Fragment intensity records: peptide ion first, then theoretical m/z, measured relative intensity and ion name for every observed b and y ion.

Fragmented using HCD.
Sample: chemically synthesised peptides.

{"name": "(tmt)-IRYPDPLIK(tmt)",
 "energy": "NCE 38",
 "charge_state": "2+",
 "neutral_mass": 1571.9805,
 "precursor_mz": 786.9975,
 "mz_values": [343.254, 376.276, 437.753, 489.360, 499.355, 542.821, 599.363, 615.874, 662.419, 699.497, 759.471, 874.498, 911.576, 1074.640, 1084.635, 1197.719],
 "intensity_values": [6, 40, 7, 13, 14, 2, 1, 2, 4, 86, 1, 100, 5, 2, 2, 3],
 "annotation": ["b1", "y1", "b5^2", "y2", "b2", "b7^2", "b8^2", "y8^2", "b3", "y4", "b4", "b5", "y6", "y7", "b7", "b8"]}

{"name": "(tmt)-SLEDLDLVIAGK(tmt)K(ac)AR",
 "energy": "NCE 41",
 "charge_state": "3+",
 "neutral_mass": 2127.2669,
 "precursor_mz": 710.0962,
 "mz_values": [175.119, 246.156, 317.202, 415.774, 416.262, 430.286, 451.293, 507.835, 557.369, 559.329, 613.911, 674.356, 727.966, 787.440, 830.541, 901.578, 902.467, 1014.662, 1113.731, 1114.619, 1226.815, 1341.842],
 "intensity_values": [23, 4, 17, 5, 7, 14, 8, 8, 6, 18, 31, 62, 11, 8, 19, 29, 100, 34, 14, 12, 6, 8],
 "annotation": ["y1", "y2", "b1", "y5^2", "y3", "b2", "y6^2", "y7^2", "y8^2", "b3", "y9^2", "b4", "y11^2", "b5", "y5", "y6", "b6", "y7", "y8", "b8", "y9", "y10"]}

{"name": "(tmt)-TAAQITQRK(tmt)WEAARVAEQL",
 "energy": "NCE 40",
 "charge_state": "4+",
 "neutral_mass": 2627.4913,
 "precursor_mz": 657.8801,
 "mz_values": [132.102, 260.160, 331.218, 402.255, 473.292, 486.305, 548.331, 550.325, 591.346, 601.351, 615.025, 638.704, 639.029, 676.723, 714.435, 723.760, 765.435, 766.768, 786.447, 790.453, 815.482, 843.486, 857.484, 943.541, 958.039, 986.527, 1014.581, 1149.648, 1172.606],
 "intensity_values": [22, 8, 23, 39, 76, 3, 6, 16, 29, 100, 11, 17, 17, 14, 25, 5, 18, 18, 19, 15, 10, 6, 21, 5, 10, 10, 12, 8, 14],
 "annotation": ["y1", "y2", "b1", "b2", "b3", "b9^3", "b10^3", "b8^2", "b11^3", "b4", "b12^3", "b13^3", "y14^3", "y15^3", "b5", "b15^3", "y11^2", "y18^3", "y7", "b17^3", "b6", "y12^2", "y8", "b7", "y14^2", "y9", "y15^2", "y18^2", "y10"]}

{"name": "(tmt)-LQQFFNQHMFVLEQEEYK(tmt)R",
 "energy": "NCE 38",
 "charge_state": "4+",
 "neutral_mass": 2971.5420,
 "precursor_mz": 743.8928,
 "mz_values": [175.119, 343.254, 348.224, 412.745, 471.313, 532.377, 541.296, 599.371, 605.817, 636.838, 662.359, 695.440, 702.358, 711.893, 746.440, 785.427, 824.483, 850.948, 893.508, 919.477, 953.525, 1007.551, 1081.584, 1135.610, 1210.627, 1323.711, 1422.779, 1569.847, 1700.888],
 "intensity_values": [30, 38, 7, 10, 57, 5, 11, 100, 22, 15, 17, 6, 5, 15, 67, 32, 7, 30, 31, 11, 6, 33, 10, 26, 15, 17, 7, 7, 4],
 "annotation": ["y1", "b1", "y3^2", "y4^2", "b2", "y2", "y6^2", "b3", "y7^2", "b8^2", "y8^2", "y3", "b9^2", "y9^2", "b4", "y10^2", "y4", "y11^2", "b5", "y12^2", "y5", "b6", "y6", "b7", "y7", "y8", "y9", "y10", "y11"]}

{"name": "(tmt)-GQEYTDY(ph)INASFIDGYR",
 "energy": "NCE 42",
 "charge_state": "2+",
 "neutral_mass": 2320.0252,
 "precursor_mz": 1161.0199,
 "mz_values": [175.119, 287.192, 338.182, 395.204, 415.250, 510.231, 544.293, 623.315, 707.356, 770.383, 808.404, 857.415, 923.431, 928.452, 1042.495, 1166.460, 1279.545, 1393.587],
 "intensity_values": [32, 19, 2, 100, 22, 6, 26, 2, 12, 2, 6, 3, 26, 4, 2, 7, 2, 3],
 "annotation": ["y1", "b1", "y2", "y3", "b2", "y4", "b3", "y5", "b4", "y6", "b5", "y7", "b6", "y8", "y9", "b7", "b8", "b9"]}

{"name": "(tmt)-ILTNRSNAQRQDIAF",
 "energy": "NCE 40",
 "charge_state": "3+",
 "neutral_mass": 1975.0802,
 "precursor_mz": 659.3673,
 "mz_values": [166.086, 237.123, 343.254, 414.269, 456.338, 514.806, 550.325, 557.386, 614.354, 671.429, 692.405, 813.947, 817.424, 870.489, 948.490, 1149.565],
 "intensity_values": [100, 37, 63, 22, 61, 24, 30, 31, 44, 19, 15, 11, 13, 7, 9, 11],
 "annotation": ["y1", "y2", "b1", "b5^2", "b2", "b7^2", "b8^2", "b3", "b9^2", "b4", "b10^2", "b12^2", "y14^2", "b13^2", "y8", "y10"]}

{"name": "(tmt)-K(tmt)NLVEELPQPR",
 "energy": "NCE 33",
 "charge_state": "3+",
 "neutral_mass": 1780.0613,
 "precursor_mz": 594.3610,
 "mz_values": [175.119, 249.145, 272.172, 294.218, 351.239, 400.230, 407.781, 457.315, 497.283, 521.837, 586.358, 610.367, 642.900, 691.426, 701.471, 739.410, 755.456, 868.452, 913.624, 967.521, 1042.666, 1080.605, 1171.709, 1194.648, 1284.793],
 "intensity_values": [9, 4, 11, 11, 25, 1, 52, 43, 29, 39, 100, 27, 60, 4, 2, 14, 17, 29, 2, 15, 2, 3, 3, 5, 3],
 "annotation": ["y1", "y4^2", "y2", "b1^2", "b2^2", "y3", "b3^2", "b4^2", "y4", "b5^2", "b6^2", "y5", "b7^2", "b8^2", "b2", "y6", "b9^2", "y7", "b4", "y8", "b5", "y9", "b6", "y10", "b7"]}

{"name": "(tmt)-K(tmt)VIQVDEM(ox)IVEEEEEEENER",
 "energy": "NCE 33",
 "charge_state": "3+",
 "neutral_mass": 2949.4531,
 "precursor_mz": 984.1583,
 "mz_values": [175.119, 294.218, 304.162, 343.752, 400.294, 418.204, 464.323, 513.857, 547.247, 571.371, 587.428, 635.892, 676.290, 686.497, 709.410, 765.952, 799.581, 805.332, 815.486, 880.007, 927.639, 934.375, 1026.708, 1063.417, 1141.734, 1192.460, 1270.777, 1321.503, 1420.571, 1533.655],
 "intensity_values": [23, 6, 4, 11, 23, 11, 50, 17, 15, 100, 9, 96, 15, 9, 94, 38, 8, 15, 22, 8, 11, 18, 8, 17, 9, 23, 6, 38, 24, 4],
 "annotation": ["y1", "b1^2", "y2", "b2^2", "b3^2", "y3", "b4^2", "b5^2", "y4", "b6^2", "b1", "b7^2", "y5", "b2", "b8^2", "b9^2", "b3", "y6", "b10^2", "b11^2", "b4", "y7", "b5", "y8", "b6", "y9", "b7", "y10", "y11", "y12"]}

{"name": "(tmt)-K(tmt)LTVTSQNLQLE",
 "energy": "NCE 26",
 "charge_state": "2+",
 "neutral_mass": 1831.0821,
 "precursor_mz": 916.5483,
 "mz_values": [148.060, 261.145, 389.203, 502.287, 587.428, 608.887, 665.908, 722.450, 786.480, 801.560, 843.022, 900.628, 1001.676, 1088.708, 1216.767, 1330.809, 1443.894],
 "intensity_values": [1, 2, 4, 1, 2, 4, 23, 40, 100, 2, 50, 4, 3, 1, 2, 2, 3],
 "annotation": ["y1", "y2", "y3", "y4", "b1", "b7^2", "b8^2", "b9^2", "b10^2", "b3", "b11^2", "b4", "b5", "b6", "b7", "b8", "b9"]}